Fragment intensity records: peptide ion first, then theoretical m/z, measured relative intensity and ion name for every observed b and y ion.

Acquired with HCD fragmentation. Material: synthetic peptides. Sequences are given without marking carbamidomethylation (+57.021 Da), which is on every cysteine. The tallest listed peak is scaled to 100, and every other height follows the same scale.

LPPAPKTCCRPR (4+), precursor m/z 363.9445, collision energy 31
175.119 7 y1
211.144 3 b2
272.172 5 y2
358.848 21 y8+++
374.671 3 y5++
382.527 4 y9+++
414.878 17 y10+++
425.195 14 y6++
447.229 17 y11+++
489.242 12 y7++
537.768 100 y8++
573.287 33 y9++
621.813 54 y10++
849.382 1 y6

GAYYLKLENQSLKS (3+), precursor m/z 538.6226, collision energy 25
106.050 4 y1
129.066 16 b2
234.145 8 y2
292.129 18 b3
338.685 1 y6++
347.229 2 y3
434.261 10 y4
455.193 3 b4
523.796 18 y9++
562.320 2 y5
568.277 2 b5
580.338 68 y10++
661.869 100 y11++
676.362 6 y6
690.862 2 b12++
743.401 92 y12++
805.405 5 y7
809.456 1 b7
918.489 7 y8
938.498 2 b8
1046.584 3 y9

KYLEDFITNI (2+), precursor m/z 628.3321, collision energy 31
132.102 19 y1
246.145 37 y2
292.166 5 b2
347.193 14 y3
405.250 11 b3
505.763 7 b8++
534.292 10 b4
649.319 35 b5
796.388 100 b6
909.472 54 b7
1010.519 21 b8
1124.562 11 b9

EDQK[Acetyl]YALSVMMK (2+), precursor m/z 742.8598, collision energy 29
147.113 17 y1
278.153 18 y2
373.135 7 b3
409.194 29 y3
508.262 10 y4
543.241 12 b4
556.796 3 y9++
595.294 41 y5
620.825 6 y10++
708.378 34 y6
777.341 2 b6
779.415 69 y7
942.479 100 y8
1112.584 28 y9

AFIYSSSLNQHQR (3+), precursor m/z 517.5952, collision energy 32
175.119 16 y1
219.113 78 b2
303.178 27 y2
332.197 12 b3
341.673 6 y5++
398.215 11 y6++
440.236 26 y3
441.731 23 y7++
485.247 39 y8++
528.763 84 y9++
568.295 20 y4
610.294 100 y10++
666.836 31 y11++
682.338 55 y5
795.422 22 y6
882.454 29 y7
969.486 35 y8
1056.518 53 y9
1219.581 9 y10

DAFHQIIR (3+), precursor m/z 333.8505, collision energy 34
175.119 59 y1
187.071 7 b2
288.203 47 y2
333.706 90 y5++
401.287 43 y3
407.240 10 y6++
442.759 1 y7++
529.346 100 y4
666.405 13 y5

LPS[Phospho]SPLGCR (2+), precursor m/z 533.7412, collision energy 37
175.119 24 y1
211.144 30 b2
301.658 53 y5++
335.150 4 y2
345.174 3 y6++
378.142 7 b3
392.171 41 y3
477.199 36 y8++
505.255 31 y4
602.308 100 y5
689.340 64 y6

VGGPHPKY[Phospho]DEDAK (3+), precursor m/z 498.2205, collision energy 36
147.113 30 y1
157.097 13 b2
214.119 3 b3
218.150 77 y2
333.177 10 y3
448.230 5 b5
462.219 12 y4
516.221 2 b9++
523.216 12 y8++
577.246 4 y5
591.745 7 y9++
638.256 3 b11++
640.271 9 y10++
668.782 11 y11++
697.293 100 y12++
820.276 10 y6
948.371 7 y7
1045.424 70 y8
1182.483 4 y9